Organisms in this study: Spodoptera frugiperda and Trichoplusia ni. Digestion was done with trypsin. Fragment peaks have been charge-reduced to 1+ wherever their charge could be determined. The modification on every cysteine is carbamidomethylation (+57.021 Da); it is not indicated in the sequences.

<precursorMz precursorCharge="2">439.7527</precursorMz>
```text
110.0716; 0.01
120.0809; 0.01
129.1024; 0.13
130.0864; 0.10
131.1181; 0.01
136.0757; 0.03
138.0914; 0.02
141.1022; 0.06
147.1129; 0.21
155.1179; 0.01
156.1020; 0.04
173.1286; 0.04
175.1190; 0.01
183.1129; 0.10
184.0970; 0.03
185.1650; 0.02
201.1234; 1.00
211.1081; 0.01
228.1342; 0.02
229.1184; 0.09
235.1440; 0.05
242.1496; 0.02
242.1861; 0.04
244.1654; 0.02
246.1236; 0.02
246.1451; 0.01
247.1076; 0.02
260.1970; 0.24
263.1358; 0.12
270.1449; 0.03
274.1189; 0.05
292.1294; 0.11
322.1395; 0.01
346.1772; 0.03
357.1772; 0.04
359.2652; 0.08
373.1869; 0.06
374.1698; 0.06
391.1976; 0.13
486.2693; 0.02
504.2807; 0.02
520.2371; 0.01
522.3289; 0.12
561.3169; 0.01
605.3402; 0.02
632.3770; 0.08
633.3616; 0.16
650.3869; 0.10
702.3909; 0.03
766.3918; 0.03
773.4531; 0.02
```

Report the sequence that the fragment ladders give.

Since the precursor at m/z 439.7527 has charge 2+, its neutral mass is 877.491 Da.

Series: y; read from: C-terminus; start: water plus a proton (19.018):
y1 147.1129: +128.0951 = K
y2 260.1970: +113.0841 = L/I
y3 359.2652: +99.0682 = V
y4 522.3289: +163.0637 = Y
y5 650.3869: +128.0580 = Q
End of the y ladder to MH+: 228.11 = a gap, perhaps D + L/I, or E + V, or M + P

b series (read from the N-terminus; start 1.007, a proton):
b2 229.1184: +228.1111 = a gap, perhaps D + L/I, or E + V, or M + P
b3 357.1772: +128.0588 = Q
b4 520.2371: +163.0599 = Y
Taking water and the last b ion from MH+ leaves 340.25 = a gap of unknown composition

That gives (228.1111 Da)QYVLK; these steps do not settle the rest. Any L could be I.

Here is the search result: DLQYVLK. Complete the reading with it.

228.1111: DL, 228.111 by calculation
Total: 877.491 Da calculated, 877.491 Da from the precursor.

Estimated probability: 98%
Fragment matches: 147.1129 [y(1)], 260.1970 [y(2)], 359.2652 [y(3)], 522.3289 [y(4)], 650.3869 [y(5)], 229.1184 [b(2)], 357.1772 [b(3)], 520.2371 [b(4)], 129.1024 [y(1)-18], 130.0864 [y(1)-17], 242.1861 [y(2)-18], 633.3616 [y(5)-17], 211.1081 [b(2)-18], 201.1234 [a(2)], 242.1496 [internal-LQ], 292.1294 [internal-QY], 391.1976 [internal-QYV], 504.2807 [internal-LQYV], 136.0757 [imm. Y]